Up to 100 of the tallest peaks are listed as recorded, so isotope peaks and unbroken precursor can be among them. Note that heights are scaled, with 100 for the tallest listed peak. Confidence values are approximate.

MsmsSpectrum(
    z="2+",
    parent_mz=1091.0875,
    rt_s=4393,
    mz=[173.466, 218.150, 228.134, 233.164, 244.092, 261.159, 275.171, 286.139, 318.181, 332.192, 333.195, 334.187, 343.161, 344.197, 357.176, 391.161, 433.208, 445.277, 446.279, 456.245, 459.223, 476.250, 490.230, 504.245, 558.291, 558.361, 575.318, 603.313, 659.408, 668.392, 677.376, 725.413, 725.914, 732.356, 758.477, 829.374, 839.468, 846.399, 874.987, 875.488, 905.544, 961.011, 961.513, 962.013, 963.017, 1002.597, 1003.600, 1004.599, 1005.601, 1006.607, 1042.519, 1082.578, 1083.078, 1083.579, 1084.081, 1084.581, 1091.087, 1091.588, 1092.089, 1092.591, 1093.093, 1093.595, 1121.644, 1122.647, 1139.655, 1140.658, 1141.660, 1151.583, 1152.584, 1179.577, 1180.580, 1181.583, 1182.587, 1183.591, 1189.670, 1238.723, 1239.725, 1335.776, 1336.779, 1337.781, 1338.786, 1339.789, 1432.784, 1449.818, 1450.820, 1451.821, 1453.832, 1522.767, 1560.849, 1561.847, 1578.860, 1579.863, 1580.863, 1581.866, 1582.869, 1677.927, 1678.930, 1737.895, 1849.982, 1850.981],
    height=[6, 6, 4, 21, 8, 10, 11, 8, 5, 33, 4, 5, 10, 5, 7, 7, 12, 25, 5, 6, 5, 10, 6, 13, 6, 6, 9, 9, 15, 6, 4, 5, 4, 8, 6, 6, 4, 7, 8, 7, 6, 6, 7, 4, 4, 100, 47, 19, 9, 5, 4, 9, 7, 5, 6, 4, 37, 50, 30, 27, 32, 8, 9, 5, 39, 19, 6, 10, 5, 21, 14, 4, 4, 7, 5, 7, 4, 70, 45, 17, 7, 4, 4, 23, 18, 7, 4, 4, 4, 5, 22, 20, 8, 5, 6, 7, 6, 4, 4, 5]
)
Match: FLGDAVENPVHPFVTILGGAK 99%
Molecular formula: C102H157N25O28
Calculated monoisotopic mass: 2180.1630 Da
Share of listed intensity explained: 90%
Observed mass: 2180.160 Da
Peaks accounted for: y2 = 218.150, internal LGG = 228.134, a2 = 233.164, internal EN = 244.092, b2 = 261.159, y3 = 275.171, internal LGD = 286.139, b3 = 318.181, y4 = 332.192, y4+i = 333.195, internal PVH = 334.187, internal VEN = 343.161, internal PFV = 344.197, internal LGDA = 357.176, b4 = 433.208, y5 = 445.277, y5+i = 446.279, a5 = 476.250, b5 = 504.245, y6 = 558.361, a6 = 575.318, b6 = 603.313, y7 = 659.408, y13^2 = 668.392, internal PVHPFV = 677.376, y14^2 = 725.413, y14^2+i = 725.914, b7 = 732.356, y8 = 758.477, b8-NH3 = 829.374, y16^2 = 839.468, b8 = 846.399, y17^2 = 874.987, y17^2+i = 875.488, y9 = 905.544, y19^2 = 961.011, y19^2+i = 961.513, y19^2+2i = 962.013, y10 = 1002.597, y10+i = 1003.600, y10+2i = 1004.599, y10+3i = 1005.601, b10 = 1042.519, precursor-NH3^2 = 1082.578, precursor-NH3^2+i = 1083.078, precursor-NH3^2+2i = 1083.579, precursor-NH3^2+3i = 1084.081, precursor^2 = 1091.087, precursor^2+i = 1091.588, precursor^2+2i = 1092.089, precursor^2+3i = 1092.591, y11-H2O = 1121.644, y11-H2O+i = 1122.647, y11 = 1139.655, y11+i = 1140.658, y11+2i = 1141.660, a11 = 1151.583, a11+i = 1152.584, b11 = 1179.577, b11+i = 1180.580, b11+2i = 1181.583, b11+3i = 1182.587, y12 = 1238.723, y12+i = 1239.725, y13 = 1335.776, y13+i = 1336.779, y13+2i = 1337.781, y13+3i = 1338.786, y14-NH3 = 1432.784, y14 = 1449.818, y14+i = 1450.820, y14+2i = 1451.821, b14 = 1522.767, y15-H2O = 1560.849, y15-NH3 = 1561.847, y15 = 1578.860, y15+i = 1579.863, y15+2i = 1580.863, y15+3i = 1581.866, y16 = 1677.927, y16+i = 1678.930, b17 = 1849.982, b17+i = 1850.981

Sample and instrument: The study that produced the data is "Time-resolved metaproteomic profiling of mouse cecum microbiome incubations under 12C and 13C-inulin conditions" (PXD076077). The protease used was trypsin. Fragmentation was carried out by HCD, with Orbitrap Fusion as the instrument.